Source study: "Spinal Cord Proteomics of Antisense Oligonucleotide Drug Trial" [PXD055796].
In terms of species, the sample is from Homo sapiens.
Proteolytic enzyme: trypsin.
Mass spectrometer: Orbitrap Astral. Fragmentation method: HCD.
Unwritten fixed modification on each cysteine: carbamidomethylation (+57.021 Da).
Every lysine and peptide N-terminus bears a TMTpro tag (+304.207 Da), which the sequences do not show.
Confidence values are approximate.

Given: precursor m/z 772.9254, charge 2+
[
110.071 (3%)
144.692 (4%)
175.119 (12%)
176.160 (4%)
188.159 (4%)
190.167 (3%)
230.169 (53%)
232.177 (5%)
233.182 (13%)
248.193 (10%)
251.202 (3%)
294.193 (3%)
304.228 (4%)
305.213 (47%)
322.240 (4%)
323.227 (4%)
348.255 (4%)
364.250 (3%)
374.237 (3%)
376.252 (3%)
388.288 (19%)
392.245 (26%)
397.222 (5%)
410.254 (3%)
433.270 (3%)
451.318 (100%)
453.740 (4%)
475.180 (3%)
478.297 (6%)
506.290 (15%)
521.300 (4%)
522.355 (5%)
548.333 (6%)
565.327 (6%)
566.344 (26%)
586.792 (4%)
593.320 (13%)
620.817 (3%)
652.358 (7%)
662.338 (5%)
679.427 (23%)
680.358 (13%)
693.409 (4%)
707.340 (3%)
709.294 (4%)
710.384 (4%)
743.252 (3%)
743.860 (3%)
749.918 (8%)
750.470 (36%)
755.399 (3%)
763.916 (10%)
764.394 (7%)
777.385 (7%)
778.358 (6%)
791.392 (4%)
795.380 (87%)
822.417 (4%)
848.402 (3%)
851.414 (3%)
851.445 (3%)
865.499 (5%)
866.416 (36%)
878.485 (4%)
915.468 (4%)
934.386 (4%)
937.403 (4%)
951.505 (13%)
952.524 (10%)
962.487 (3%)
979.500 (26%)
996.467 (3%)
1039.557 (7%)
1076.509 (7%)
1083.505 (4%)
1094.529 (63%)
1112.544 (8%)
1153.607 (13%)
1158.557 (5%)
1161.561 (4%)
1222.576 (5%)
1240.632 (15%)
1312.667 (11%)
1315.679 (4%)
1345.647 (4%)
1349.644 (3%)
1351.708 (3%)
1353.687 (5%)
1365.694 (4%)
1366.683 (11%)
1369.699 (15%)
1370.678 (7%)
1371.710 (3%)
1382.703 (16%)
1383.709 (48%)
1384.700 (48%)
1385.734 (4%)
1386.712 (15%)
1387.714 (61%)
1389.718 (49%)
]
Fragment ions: {"305.213": "intact tag", "364.250": "a1", "392.245": "b1", "451.318": "y1", "478.297": "a2", "506.290": "b2", "548.333": "y2-H2O", "565.327": "a3", "566.344": "y2", "593.320": "b3", "652.358": "a4", "662.338": "b4-H2O", "679.427": "y3", "680.358": "b4", "750.470": "y4", "763.916": "precursor-H2O^2+", "778.358": "b5-NH3", "795.380": "b5", "848.402": "b6-H2O", "865.499": "y5", "866.416": "b6", "951.505": "a7", "952.524": "y6", "979.500": "b7", "1039.557": "y7", "1076.509": "b8-H2O", "1094.529": "b8", "1153.607": "y8"}
Match: SNSSDALDK, near certain, 99%
Modified residues: only the fixed ones | Calculated mass: 1543.8339 Da | Mass error: +1.5 ppm | Matched intensity: 50% | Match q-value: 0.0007 | Peptide ends: one end was not made by the enzyme | Residues the ladder does not order: none